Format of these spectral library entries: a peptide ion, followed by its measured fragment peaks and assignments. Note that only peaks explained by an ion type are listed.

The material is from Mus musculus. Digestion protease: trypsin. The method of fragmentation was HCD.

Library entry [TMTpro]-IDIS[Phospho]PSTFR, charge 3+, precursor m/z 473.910
120.080	10	F immonium
158.092	6	y(1)-NH3
175.119	20	y(1)
304.163	6	y(5)++
305.160	14	y(2)-NH3
305.214	20	whole tag
322.187	10	y(2)
338.673	9	y(6)-H3PO4++
390.303	17	a(1)
405.223	3	y(3)-H2O
406.208	3	y(3)-NH3
418.297	45	b(1)
423.234	20	y(3)
441.252	8	p-H3PO4+++
492.255	7	y(4)-H2O
493.239	3	y(4)-NH3
510.266	81	y(4)
533.324	100	b(2)
590.291	2	y(5)-NH3
607.318	18	y(5)
618.413	2	a(3)
646.408	5	b(3)
676.339	7	y(6)-H3PO4
715.429	8	b(4)-H3PO4
789.423	21	y(7)-H3PO4
904.449	25	y(8)-H3PO4
Estimated confidence: 99%